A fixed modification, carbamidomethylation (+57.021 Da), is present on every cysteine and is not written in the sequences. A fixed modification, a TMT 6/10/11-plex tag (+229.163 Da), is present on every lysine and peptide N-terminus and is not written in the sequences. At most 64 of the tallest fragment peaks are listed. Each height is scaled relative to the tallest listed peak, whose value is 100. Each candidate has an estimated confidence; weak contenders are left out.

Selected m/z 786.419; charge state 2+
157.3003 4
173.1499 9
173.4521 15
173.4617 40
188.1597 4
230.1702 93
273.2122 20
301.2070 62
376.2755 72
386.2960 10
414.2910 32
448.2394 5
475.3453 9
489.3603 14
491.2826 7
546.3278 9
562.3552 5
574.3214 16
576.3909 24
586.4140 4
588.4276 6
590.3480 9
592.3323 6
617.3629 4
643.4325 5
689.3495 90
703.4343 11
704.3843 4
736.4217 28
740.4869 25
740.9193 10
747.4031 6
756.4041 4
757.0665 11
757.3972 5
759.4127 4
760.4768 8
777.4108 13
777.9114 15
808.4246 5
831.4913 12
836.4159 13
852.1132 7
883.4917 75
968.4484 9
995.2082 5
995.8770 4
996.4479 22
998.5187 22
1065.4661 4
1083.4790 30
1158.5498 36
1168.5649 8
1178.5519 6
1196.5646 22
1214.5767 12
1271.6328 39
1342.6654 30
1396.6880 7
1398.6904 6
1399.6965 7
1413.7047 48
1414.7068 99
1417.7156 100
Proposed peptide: ALCDFCSLK
Match confidence: confident
Elemental formula: C63[13C]8H116N14[15N]2O19S2 | Calculated monoisotopic mass: 1570.8253 Da | Intensity explained: 59% | Backbone bonds with an ion: 8 of 8 | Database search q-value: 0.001 | Source protein: Acrosin-binding protein (ACRBP, Q8NEB7) | Location: 373-381 | Organism: Homo sapiens | Neutral mass: 1570.823 Da | Residues the ladder does not order: none
Matched peaks:
- whole tag, 230.1702
- b4, 689.3495
- y5, 883.4917
- y1, 376.2755
- b1, 301.2070
- y8, 1271.6328
- y7, 1158.5498
- b2, 414.2910
- b7, 1083.4790
- y4, 736.4217
- y3, 576.3909
- b8, 1196.5646
- y6, 998.5187
- b6, 996.4479
- a1, 273.2122
- b3, 574.3214
- parent-17^2+, 777.9114
- y2, 489.3603
- parent-18^2+, 777.4108
- b5, 836.4159
- a2, 386.2960
- a6, 968.4484
- a3, 546.3278
- a8, 1168.5649
- b8-18, 1178.5519
- a5, 808.4246
- b7-18, 1065.4661

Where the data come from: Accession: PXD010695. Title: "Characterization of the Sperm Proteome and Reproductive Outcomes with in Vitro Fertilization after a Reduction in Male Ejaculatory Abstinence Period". Taxon: Homo sapiens. Sample conditions: material: sperm from semen; clinical group: normal. The proteins were cleaved with trypsin. MS/MS on Orbitrap Fusion, fragmentation by HCD.